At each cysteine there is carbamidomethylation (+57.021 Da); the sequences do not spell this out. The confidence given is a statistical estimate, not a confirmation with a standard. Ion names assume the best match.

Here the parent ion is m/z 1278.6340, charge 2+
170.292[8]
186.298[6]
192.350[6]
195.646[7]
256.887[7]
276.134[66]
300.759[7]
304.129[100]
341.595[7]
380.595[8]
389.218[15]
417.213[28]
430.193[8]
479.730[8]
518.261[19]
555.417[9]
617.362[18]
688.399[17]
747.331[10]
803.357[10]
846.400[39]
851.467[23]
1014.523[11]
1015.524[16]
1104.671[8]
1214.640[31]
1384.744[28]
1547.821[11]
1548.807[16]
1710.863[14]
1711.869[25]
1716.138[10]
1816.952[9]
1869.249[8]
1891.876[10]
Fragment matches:
304.129	b2
276.134	a2
846.400	b7
1214.640	y10
417.213	b3
1384.744	y12
1711.869	y14 iso1
851.467	y7
518.261	b4
617.362	y5
688.399	y6
389.218	a3
1710.863	y14
1547.821	y13
1014.523	y8
747.331	b6
430.193	int. TDNV
Best candidate: (+26.02)-NYLTDNVYYGISLYYANLDKK - 90%
Modified residues: an acetaldehyde adduct on the N-terminus
Theoretical neutral mass: 2555.2584 Da
From protein: TPR repeat-containing protein (Fjoh_0488, A5FMN9)
Protein's organism: Flavobacterium johnsoniae
Order not fixed by the main ion series: N1-Y2, D5-N6, G10-I11, S12-L13, N17-K21

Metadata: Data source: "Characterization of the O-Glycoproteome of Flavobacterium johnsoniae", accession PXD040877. This one is from Flavobacterium johnsoniae UW101. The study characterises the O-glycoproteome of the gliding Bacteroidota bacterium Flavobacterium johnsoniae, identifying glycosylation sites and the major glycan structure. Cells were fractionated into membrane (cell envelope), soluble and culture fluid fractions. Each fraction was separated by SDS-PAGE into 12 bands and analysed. Sample conditions: strain: UW101; extract: SDS-PAGE gel bands, trypsin digest. Digestion of the proteins employed trypsin. Data acquired on Orbitrap Fusion Lumos.